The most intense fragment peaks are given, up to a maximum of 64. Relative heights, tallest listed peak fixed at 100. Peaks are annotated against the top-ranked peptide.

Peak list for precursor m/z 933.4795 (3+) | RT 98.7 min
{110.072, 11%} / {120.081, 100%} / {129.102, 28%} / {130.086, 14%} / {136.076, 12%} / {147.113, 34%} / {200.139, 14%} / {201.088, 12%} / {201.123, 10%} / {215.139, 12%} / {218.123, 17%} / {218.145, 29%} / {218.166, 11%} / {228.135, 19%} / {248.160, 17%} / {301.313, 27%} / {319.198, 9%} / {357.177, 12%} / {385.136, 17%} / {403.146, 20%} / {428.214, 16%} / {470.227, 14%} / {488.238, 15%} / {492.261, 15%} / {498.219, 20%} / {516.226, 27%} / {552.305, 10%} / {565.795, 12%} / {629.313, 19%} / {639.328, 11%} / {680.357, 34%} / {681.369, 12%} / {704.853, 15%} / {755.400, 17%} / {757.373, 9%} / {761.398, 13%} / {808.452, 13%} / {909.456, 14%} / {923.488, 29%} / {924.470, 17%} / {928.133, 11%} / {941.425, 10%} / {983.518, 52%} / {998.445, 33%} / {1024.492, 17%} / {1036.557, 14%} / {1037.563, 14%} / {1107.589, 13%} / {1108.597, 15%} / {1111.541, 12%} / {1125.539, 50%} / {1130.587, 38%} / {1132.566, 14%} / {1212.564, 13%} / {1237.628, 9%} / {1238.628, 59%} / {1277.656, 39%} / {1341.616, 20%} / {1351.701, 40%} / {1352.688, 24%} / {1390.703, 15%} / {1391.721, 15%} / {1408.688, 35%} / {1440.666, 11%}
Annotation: 120.08 immonium F, 983.52 b9, 1351.70 y12, 1277.66 b11, 1130.59 b10, 1408.69 y13, 680.36 y6, 147.11 y1, 923.49 y8, 129.10 y1-H2O, 248.16 y2, 755.40 b7, 1108.60 y10+i, 492.26 b9^2, 1390.70 y13-H2O, 704.85 y13^2, 130.09 y1-NH3, 1037.56 y9+i, 1036.56 y9, 1107.59 y10, 761.40 y14^2, 808.45 y7, 565.80 b10^2, 136.08 immonium Y, 639.33 b11^2, 319.20 y3
Sequence: VLRGVDDLDFFIGDEAIDKPTYATK
Chance of being right: 99%
Other candidates: none in contention
Mods: none; Calculated monoisotopic mass: 2797.4174 Da; Share of listed intensity explained: 49%; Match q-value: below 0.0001; Source protein: Actin-related protein 3B (Actr3b, Q641P0); Protein positions: 51-75; Organism: Mus musculus; Precursor neutral mass: 2797.417 Da; Stretches of unproven order: V1-D7, L8-D9, D14-E15, P20-Y22
Another precursor seems to contribute: EASDIILTDDNFSSIVK (2+), giving 201.09 b2, 403.15 b4, 516.23 b5, 629.31 b6, 1024.49 y9, 1125.54 y10, 1238.63 y11

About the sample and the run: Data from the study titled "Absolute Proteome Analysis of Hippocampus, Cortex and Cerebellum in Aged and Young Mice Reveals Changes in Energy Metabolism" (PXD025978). organism=Mus musculus. Recorded for this sample: strain: C57BL/10J; extract: SDS lysate, MED FASP LysC and trypsin digest. Proteins were digested with trypsin. Fragment spectra were generated by HCD and measured on Q Exactive HF.